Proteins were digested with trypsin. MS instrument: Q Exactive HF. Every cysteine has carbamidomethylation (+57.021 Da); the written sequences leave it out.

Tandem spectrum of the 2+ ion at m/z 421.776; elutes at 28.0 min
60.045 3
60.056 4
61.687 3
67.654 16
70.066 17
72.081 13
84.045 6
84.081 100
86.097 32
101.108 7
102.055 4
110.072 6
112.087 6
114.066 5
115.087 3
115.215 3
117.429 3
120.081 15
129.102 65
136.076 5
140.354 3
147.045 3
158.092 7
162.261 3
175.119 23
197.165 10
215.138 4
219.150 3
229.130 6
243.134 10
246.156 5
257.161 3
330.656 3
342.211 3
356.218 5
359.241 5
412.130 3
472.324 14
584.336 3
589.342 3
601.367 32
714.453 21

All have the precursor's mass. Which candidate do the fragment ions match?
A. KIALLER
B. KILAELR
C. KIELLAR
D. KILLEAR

C, sequence KIELLAR.

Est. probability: 0.99
Ions assigned:
imm(E-H2O)	84.045
imm(K-NH3)	84.081
imm(L/I)	86.097
a1+	101.108
imm(E)	102.055
imm(R-NH3)	112.087
y1-NH3+	158.092
y1+	175.119
y2-NH3+	229.130
y2+	246.156
y3-NH3+	342.211
internal IEL	356.218
y3+	359.241
y4+	472.324
y5-NH3+	584.336
y5+	601.367
y6+	714.453